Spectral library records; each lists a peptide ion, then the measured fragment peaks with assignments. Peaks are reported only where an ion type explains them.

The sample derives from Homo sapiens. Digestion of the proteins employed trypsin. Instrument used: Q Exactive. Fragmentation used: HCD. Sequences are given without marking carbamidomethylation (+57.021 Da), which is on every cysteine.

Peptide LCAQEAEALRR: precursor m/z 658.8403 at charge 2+
112.087 18 R-NH3 immonium
133.043 12 C(cam) immonium
175.119 100 y(1)
200.103 8 AQ internal
204.080 12 CA-CO internal
232.075 13 CA internal
246.127 21 a(2)
274.121 67 b(2)
329.145 8 AQE internal
345.158 27 b(3)
358.213 20 y(6)++
360.133 16 CAQ internal
427.275 9 y(3)-NH3
473.216 10 b(4)
486.763 14 y(8)++
498.313 17 y(4)-NH3
515.340 31 y(4)
522.282 44 y(9)++
593.785 15 y(10)-NH3++
602.298 71 y(10)++
627.356 21 y(5)-NH3
644.381 11 y(5)
649.835 21 precursor-H2O++
650.326 50 precursor-NH3++
698.392 38 y(6)-NH3
715.419 35 y(6)
827.434 38 y(7)-NH3
844.461 18 y(7)
955.492 36 y(8)-NH3
972.520 16 y(8)
1026.529 75 y(9)-NH3
1043.556 34 y(9)
1114.564 9 a(10)
1142.559 50 b(10)
1186.562 18 y(10)-NH3
Probability: 0.99